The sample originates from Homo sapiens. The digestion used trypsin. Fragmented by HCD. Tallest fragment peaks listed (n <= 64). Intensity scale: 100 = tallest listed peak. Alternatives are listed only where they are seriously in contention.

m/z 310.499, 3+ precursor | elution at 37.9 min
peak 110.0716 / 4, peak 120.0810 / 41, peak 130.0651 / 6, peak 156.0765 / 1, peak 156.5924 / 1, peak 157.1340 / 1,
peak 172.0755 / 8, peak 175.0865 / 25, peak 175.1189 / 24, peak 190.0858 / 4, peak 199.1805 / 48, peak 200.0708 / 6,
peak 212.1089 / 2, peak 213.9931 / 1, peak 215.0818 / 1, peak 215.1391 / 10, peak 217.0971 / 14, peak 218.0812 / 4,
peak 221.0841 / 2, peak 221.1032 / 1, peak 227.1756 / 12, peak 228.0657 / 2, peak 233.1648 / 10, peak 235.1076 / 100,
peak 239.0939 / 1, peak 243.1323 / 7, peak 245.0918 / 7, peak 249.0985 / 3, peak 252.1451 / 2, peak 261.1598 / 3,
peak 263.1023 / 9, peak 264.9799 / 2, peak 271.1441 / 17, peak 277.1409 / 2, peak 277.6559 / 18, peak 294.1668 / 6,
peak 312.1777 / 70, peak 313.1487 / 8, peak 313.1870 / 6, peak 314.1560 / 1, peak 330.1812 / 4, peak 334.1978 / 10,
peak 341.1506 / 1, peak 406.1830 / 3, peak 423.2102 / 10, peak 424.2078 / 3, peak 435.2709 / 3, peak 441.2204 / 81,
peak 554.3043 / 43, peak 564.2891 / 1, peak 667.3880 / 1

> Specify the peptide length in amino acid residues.
7 residues.

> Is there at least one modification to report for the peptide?
No modifications to list.

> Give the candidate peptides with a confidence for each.
1. DFLLEHR (almost certain)

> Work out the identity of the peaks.
- 110.0716: imm(H)
- 120.0810: imm(F)
- 156.5924: y2++
- 175.1189: y1
- 199.1805: internal LL-CO
- 212.1089: y3-H2O++
- 215.1391: internal LE-CO
- 227.1756: internal LL
- 233.1648: internal FL-CO
- 235.1076: a2
- 243.1323: internal LE
- 245.0918: b2-H2O
- 261.1598: internal FL
- 263.1023: b2
- 277.6559: y4++
- 294.1668: y2-H2O
- 312.1777: y2
- 334.1978: y5++
- 423.2102: y3-H2O
- 441.2204: y3
- 554.3043: y4
- 667.3880: y5

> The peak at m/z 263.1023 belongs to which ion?
The ion observed at m/z 263.1023 is b2. It represents the first 2 residues (DF), charge 1+.